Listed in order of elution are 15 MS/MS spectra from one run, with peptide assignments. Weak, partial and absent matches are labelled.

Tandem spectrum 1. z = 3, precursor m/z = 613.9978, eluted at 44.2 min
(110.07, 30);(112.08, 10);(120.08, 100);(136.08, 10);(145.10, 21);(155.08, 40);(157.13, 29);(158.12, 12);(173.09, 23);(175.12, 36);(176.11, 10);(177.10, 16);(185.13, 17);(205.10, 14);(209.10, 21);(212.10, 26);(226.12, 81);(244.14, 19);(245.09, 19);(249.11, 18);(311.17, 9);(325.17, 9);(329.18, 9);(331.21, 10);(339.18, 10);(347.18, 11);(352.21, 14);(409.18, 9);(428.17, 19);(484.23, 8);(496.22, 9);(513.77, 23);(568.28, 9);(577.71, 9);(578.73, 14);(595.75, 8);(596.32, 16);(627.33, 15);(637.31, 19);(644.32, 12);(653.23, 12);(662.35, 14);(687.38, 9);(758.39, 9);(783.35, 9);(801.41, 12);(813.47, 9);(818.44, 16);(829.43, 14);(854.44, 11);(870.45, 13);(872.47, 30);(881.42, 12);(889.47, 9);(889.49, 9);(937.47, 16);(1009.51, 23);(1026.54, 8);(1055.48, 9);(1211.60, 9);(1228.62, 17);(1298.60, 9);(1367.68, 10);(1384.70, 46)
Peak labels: y1 175.12; y7 818.44; y8 889.49; y9 1026.54; y9²⁺ 513.77; y11²⁺ 644.32; y12 1384.70; b2 173.09; y7-NH3 801.41; y8-NH3 872.47; y9-NH3 1009.51; y12-NH3 1367.68; b2-H2O 155.08; b3-H2O 226.12; int. AL-CO 157.13; int. AL 185.13; int. HA 209.10; int. VPN 311.17; int. PNFH 496.22; Imm-H 110.07; Imm-R-NH3 112.08; Imm-F 120.08
Peptide call: ATALVPNFHASTEAVRR
Chance of being right: 90%

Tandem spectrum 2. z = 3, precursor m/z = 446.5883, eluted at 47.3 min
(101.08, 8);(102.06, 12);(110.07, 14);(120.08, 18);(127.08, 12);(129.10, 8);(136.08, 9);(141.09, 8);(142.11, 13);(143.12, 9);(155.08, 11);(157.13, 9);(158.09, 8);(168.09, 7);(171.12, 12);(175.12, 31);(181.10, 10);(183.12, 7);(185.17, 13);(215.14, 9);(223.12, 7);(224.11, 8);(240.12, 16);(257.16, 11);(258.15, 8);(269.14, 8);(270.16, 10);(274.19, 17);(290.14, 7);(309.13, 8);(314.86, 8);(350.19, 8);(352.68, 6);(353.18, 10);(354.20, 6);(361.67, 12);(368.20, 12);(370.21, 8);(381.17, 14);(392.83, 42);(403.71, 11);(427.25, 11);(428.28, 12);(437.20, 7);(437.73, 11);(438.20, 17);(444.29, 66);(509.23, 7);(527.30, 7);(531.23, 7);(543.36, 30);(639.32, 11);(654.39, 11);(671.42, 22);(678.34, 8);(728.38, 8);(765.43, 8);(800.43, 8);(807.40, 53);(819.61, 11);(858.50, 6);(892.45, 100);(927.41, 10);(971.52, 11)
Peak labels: y1 175.12; y4 444.29; y5 543.36; y6 671.42; y9 971.52; y1-NH3 158.09; y2-NH3 257.16; y6-NH3 654.39; a2 185.17; int. VGPN 368.20
Peptide call: LVGPNGEQVGIVR
Chance of being right: 90%

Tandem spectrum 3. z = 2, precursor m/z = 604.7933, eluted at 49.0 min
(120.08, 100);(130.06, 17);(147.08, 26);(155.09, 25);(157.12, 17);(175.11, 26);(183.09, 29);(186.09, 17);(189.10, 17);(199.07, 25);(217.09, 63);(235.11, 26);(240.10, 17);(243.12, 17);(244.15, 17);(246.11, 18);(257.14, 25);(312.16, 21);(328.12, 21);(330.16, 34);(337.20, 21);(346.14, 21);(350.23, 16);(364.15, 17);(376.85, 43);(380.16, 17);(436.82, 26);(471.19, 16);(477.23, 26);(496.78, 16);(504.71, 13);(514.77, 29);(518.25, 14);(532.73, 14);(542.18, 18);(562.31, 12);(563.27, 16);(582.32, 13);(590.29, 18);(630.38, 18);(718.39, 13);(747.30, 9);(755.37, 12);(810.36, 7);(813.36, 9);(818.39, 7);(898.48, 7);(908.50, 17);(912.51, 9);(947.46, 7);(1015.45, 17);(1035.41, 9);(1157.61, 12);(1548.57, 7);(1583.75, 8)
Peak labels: y2 147.08; b2 235.11; b3 364.15; b4 477.23; b3-H2O 346.14; Imm-F 120.08
Peptide call: FSELLQSEQAG
Chance of being right: 90%

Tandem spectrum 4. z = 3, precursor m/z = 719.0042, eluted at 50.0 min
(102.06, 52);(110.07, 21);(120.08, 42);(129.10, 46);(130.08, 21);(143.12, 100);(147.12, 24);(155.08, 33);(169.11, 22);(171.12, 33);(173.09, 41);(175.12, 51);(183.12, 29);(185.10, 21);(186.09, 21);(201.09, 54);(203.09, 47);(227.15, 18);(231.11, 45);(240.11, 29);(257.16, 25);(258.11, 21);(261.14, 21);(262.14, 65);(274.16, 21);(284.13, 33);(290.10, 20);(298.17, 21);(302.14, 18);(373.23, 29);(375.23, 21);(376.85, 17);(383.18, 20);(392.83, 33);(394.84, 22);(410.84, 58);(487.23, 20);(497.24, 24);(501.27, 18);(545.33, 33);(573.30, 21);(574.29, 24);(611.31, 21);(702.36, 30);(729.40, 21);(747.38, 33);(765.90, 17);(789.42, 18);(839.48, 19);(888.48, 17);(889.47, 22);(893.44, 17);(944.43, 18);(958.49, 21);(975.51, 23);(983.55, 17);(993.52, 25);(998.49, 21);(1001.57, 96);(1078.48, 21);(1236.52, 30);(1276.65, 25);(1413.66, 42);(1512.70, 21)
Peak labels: y1 147.12; y2 262.14; y3 375.23; y5 545.33; y7 747.38; y12 1276.65; b2 173.09; b3 302.14; y1-H2O 129.10; b2-H2O 155.08; b3-H2O 284.13; Imm-E 102.06; Imm-F 120.08
Peptide call: ATEFLDSDSGEQKSDGLLDK
Chance of being right: 90%

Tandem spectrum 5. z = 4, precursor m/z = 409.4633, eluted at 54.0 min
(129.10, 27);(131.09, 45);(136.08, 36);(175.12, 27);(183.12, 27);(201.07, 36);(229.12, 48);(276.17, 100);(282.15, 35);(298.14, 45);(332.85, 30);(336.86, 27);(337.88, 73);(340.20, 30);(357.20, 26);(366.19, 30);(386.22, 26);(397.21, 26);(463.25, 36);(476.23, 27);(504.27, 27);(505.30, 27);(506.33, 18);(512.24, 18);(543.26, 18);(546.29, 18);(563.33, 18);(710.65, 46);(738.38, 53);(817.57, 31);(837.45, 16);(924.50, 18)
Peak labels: y1 175.12; y2 276.17; y4 504.27; y6 738.38; y7 837.45; y8 924.50
Peptide call: ASVGAPPMSVPHLDTR
Chance of being right: 90%

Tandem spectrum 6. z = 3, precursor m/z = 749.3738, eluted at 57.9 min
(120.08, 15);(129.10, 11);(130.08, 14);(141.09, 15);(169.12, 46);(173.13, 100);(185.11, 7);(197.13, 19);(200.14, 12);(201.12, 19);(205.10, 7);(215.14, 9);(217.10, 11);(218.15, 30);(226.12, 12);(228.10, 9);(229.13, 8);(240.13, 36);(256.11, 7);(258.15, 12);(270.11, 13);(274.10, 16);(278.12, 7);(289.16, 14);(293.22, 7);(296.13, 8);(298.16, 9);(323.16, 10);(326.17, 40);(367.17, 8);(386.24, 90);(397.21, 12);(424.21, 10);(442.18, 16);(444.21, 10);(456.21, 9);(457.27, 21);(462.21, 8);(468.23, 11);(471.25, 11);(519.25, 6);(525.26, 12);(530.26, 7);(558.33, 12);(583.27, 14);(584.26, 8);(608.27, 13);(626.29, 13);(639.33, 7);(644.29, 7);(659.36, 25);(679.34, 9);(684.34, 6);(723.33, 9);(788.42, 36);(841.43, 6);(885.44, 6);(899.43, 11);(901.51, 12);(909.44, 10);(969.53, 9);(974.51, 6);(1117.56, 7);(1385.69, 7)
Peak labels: y2 218.15; y4 386.24; y5 457.27; y6 558.33; y7 659.36; y8 788.42; y9 901.51; y11 1117.56; b2 201.12; y1-H2O 129.10; y2-H2O 200.14; b5-H2O 456.21; b7-H2O 644.29; a2 173.13; int. APA 240.13; int. DGT 274.10; int. PVE 326.17; int. PVEA 397.21; int. PVEAAD 583.27
Peptide call: SIDGTSTPVEAADTIETTAPAAK
Chance of being right: 90%

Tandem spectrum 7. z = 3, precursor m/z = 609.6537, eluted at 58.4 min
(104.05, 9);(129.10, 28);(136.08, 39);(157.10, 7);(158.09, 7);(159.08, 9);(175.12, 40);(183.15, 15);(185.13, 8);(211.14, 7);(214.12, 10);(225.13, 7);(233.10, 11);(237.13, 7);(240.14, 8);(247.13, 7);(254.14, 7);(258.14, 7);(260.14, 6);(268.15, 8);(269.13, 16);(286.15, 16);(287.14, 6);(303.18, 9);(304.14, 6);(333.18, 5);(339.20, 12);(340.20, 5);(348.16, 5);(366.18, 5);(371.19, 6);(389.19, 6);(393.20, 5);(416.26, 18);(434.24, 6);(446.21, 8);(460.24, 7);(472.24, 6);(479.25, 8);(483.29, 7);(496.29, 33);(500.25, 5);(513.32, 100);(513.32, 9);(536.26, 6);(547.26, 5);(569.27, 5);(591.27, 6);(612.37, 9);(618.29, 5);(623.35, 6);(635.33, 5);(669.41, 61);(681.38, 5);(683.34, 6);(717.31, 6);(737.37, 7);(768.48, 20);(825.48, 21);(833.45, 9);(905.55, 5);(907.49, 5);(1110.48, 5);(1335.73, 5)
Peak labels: y1 175.12; y2 303.18; y3 416.26; y4 513.32; y5 612.37; y6 669.41; y7 768.48; y8 825.48; b4 536.26; y1-NH3 158.09; y2-NH3 286.15; y4-NH3 496.29; a2 233.10; int. GV-CO 129.10; int. GV 157.10; int. PL-CO 183.15; int. PL 211.14; int. PLQ 339.20; Imm-M 104.05; Imm-Y 136.08
Peptide call: MEKFTTYTGVGVPLQR
Chance of being right: 99%

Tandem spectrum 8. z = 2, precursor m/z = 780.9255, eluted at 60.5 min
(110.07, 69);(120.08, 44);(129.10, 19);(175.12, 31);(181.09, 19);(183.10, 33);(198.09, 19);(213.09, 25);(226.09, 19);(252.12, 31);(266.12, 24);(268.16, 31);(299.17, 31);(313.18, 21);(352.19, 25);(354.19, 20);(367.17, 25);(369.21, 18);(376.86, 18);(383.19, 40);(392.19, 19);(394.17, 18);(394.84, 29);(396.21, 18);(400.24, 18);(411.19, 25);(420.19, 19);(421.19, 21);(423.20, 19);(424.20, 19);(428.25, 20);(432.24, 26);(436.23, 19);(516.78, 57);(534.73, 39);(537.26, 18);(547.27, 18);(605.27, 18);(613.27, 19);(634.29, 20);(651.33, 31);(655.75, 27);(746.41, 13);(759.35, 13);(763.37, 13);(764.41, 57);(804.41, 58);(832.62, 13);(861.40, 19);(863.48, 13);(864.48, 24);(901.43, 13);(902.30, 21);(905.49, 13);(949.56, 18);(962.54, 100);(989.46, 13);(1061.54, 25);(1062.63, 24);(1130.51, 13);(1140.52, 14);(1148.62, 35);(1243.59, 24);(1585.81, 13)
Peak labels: y1 175.12; y4 436.23; y7 651.33; y8 764.41; y9 863.48; y9²⁺ 432.24; y10 962.54; y12 1148.62; b3 299.17; y7-NH3 634.29; y8-H2O 746.41; b10-H2O 949.56; Imm-F 120.08
Peptide call: VAQNSVVVIGASGFGR
Chance of being right: 99%

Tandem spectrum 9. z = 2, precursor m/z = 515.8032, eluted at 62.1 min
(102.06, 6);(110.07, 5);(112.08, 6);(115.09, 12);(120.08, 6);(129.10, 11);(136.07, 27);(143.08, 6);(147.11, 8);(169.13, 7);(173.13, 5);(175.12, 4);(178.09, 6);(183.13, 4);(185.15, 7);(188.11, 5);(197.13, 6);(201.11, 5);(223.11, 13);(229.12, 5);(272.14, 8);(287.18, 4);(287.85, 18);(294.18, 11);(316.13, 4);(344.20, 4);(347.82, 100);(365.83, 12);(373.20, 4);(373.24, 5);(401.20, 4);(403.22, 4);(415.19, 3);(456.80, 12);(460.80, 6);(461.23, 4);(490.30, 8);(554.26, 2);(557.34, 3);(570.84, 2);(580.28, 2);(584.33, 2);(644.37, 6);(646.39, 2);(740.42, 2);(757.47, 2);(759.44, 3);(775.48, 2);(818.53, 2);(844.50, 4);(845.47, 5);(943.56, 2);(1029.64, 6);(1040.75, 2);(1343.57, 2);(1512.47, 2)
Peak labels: y1 147.11; y2 294.18; y4 490.30; y6 646.39; b2 143.08; y1-H2O 129.10; a2 115.09; Imm-E 102.06; Imm-F 120.08
Peptide call: AAELGVPVFK
Chance of being right: 90%

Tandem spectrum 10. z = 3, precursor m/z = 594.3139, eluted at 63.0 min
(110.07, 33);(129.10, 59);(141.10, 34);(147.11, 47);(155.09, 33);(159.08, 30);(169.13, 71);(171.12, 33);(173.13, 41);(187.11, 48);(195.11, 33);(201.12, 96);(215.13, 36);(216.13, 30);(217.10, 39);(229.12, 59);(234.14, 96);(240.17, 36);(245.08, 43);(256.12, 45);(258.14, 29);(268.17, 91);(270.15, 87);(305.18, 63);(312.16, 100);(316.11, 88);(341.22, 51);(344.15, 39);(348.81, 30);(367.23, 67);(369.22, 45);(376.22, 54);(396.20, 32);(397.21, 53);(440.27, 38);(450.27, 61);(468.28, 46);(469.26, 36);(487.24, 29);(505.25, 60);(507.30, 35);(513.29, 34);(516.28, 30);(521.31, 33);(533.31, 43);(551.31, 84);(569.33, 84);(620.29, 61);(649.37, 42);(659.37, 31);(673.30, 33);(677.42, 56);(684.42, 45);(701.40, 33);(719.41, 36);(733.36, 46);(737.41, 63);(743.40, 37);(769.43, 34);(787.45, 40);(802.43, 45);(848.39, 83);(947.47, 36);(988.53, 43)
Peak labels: y1 147.11; y2 234.14; y3 305.18; y4 376.22; y5 505.25; y6 620.29; y7 733.36; y8 848.39; y9 947.47; b4 369.22; b5 468.28; b6 569.33; b8 737.41; y1-H2O 129.10; y2-H2O 216.13; y5-H2O 487.24; b5-H2O 450.27; b6-H2O 551.31; b8-H2O 719.41; a4 341.22; int. PGL 268.17; int. PVD 312.16
Peptide call: TPGLVTPAPVDIDEAASK
Chance of being right: 99%

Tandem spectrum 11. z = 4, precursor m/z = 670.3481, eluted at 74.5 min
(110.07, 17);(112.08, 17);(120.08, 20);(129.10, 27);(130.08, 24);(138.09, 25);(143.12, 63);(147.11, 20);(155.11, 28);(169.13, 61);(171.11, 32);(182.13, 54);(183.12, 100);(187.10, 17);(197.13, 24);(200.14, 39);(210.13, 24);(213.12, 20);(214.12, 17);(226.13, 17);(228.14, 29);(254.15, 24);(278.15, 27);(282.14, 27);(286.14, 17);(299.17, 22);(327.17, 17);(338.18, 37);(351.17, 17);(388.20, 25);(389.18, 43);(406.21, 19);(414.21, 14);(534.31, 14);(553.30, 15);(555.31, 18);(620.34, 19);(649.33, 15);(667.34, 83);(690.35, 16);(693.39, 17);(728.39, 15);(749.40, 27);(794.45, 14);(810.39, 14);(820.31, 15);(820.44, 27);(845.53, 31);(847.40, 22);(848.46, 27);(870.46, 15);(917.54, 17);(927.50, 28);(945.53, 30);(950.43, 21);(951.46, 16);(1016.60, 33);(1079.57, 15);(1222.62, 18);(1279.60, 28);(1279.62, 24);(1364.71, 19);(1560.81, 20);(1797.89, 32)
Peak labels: y1 147.11; y2 278.15; y3 406.21; y6 690.35; y8 950.43; y16 1797.89; b3 299.17; y3-H2O 388.20; y3-NH3 389.18; b2-H2O 210.13; b3-NH3 282.14; b4-H2O 338.18; b6-NH3 553.30; b7-H2O 667.34; a2 200.14; int. PVG 254.15; Imm-H 110.07
Peptide call: QVAGLTDPVGEVLRGHVMENGIQMK
Chance of being right: 90%

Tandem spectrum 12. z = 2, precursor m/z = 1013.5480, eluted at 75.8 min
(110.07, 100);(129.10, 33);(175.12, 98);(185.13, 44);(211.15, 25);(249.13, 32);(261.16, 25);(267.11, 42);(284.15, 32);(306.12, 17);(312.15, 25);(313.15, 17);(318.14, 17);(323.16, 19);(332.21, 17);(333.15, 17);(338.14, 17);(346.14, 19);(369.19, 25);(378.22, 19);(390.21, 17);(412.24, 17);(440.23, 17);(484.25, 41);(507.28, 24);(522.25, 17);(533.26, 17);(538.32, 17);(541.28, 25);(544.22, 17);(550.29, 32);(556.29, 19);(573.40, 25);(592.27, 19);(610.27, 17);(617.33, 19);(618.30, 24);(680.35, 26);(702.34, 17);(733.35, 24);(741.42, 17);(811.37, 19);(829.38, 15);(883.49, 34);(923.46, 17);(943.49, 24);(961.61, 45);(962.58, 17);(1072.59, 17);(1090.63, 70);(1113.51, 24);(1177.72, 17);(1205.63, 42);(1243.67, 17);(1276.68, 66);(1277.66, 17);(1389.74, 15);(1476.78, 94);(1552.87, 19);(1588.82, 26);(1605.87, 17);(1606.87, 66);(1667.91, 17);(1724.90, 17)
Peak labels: y1 175.12; y9 1090.63; y10 1205.63; y11 1276.68; y13 1476.78; y14 1605.87; b5 550.29; b10²⁺ 533.26; y9-H2O 1072.59; y14-NH3 1588.82; y15-H2O 1724.90; Imm-H 110.07
Peptide call: ALVHESIADEFLELGVKR
Chance of being right: 90%

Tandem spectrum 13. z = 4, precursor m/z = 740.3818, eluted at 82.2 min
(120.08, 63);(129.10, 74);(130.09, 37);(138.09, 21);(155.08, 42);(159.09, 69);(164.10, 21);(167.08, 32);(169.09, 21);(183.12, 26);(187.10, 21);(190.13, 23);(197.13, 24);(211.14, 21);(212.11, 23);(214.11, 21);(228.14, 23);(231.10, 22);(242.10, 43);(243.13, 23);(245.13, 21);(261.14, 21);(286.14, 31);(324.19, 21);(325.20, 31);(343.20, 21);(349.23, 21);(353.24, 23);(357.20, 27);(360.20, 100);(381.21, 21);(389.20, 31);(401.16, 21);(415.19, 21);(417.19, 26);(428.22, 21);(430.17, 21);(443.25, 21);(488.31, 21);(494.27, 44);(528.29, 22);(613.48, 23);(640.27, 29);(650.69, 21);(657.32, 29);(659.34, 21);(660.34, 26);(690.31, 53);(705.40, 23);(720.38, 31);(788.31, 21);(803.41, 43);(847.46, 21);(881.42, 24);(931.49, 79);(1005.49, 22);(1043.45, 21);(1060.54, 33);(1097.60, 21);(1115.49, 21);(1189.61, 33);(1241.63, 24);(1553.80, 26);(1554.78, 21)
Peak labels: y3 360.20; y6 690.31; y7 803.41; y8 931.49; y9 1060.54; y10 1189.61; y14 1553.80; y13-NH3²⁺ 720.38; b17-H2O²⁺ 1005.49; Imm-F 120.08; Imm-W 159.09
Peptide call: QMWETFLVKELPGPLEEKLNTDGQR
Chance of being right: 90%

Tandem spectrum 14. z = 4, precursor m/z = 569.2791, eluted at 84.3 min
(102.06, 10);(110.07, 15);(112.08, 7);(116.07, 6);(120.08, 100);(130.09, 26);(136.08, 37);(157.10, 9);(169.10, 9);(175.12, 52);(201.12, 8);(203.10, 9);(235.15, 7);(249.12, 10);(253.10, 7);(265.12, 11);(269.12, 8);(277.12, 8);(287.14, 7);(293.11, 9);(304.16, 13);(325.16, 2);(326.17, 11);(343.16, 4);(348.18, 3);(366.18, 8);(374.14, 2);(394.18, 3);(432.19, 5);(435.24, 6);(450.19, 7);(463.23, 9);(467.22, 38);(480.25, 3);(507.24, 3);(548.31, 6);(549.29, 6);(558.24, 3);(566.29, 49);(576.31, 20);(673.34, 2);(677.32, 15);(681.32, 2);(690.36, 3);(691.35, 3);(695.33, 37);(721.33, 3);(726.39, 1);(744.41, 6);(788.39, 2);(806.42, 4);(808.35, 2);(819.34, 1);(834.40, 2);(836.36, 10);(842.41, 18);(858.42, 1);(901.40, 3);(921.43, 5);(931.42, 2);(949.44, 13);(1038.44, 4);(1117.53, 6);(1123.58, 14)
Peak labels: y1 175.12; y2 304.16; y3 467.22; y4 566.29; y5 695.33; y6 842.41; y9 1123.58; y18³⁺ 691.35; b2 203.10; b9 901.40; b10 1038.44; y2-NH3 287.14; y3-NH3 450.19; y5-H2O 677.32; int. PA 169.10; int. FE-CO 249.12; int. DH 253.10; int. YE-CO 265.12; int. FE 277.12; int. YE 293.11; int. PLD 326.17; int. LDH 366.18; int. PLDH 463.23; int. PLDHL 576.31; Imm-H 110.07; Imm-F 120.08; Imm-Y 136.08
Peptide call: TTDGSNPLDHLPALFEVYER
Chance of being right: 99%

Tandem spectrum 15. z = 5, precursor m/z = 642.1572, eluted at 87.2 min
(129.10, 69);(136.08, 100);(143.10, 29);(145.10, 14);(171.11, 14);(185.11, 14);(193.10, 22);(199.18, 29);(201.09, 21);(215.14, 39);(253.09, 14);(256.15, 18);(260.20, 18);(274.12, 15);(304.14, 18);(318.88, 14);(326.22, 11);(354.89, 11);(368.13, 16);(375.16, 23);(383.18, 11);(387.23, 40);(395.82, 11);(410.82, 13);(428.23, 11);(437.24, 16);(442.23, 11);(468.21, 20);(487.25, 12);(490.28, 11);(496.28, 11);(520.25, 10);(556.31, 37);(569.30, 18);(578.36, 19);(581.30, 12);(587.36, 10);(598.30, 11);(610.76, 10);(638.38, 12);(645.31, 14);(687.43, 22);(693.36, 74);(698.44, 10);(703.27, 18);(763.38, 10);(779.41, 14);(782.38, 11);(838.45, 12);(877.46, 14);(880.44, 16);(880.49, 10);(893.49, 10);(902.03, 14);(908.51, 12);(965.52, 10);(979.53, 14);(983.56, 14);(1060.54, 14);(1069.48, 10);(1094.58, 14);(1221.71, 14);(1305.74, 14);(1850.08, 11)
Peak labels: y4 387.23; b6 693.36; b8 877.46; b16²⁺ 880.49; a2 199.18; Imm-Y 136.08
Peptide call: ILVDHDPSKVSIKDLVAAVAEVGYTAKPSAI
Chance of being right: 60%
Alternatives: anything else - 40%

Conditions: The sample was taken from Corynebacterium glutamicum ATCC 13032. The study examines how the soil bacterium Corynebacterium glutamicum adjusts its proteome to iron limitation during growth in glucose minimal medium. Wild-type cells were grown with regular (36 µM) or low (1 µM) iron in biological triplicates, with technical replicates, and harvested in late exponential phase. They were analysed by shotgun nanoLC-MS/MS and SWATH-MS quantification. Experimental condition: strain: ATCC 13032; genotype: wild type; material: cells; medium: glucose minimal medium; time: late exponential phase; treatment: regular iron; dose: 36 µM iron. Digestion of the proteins employed trypsin. Tandem mass spectra were obtained on TripleTOF 6600.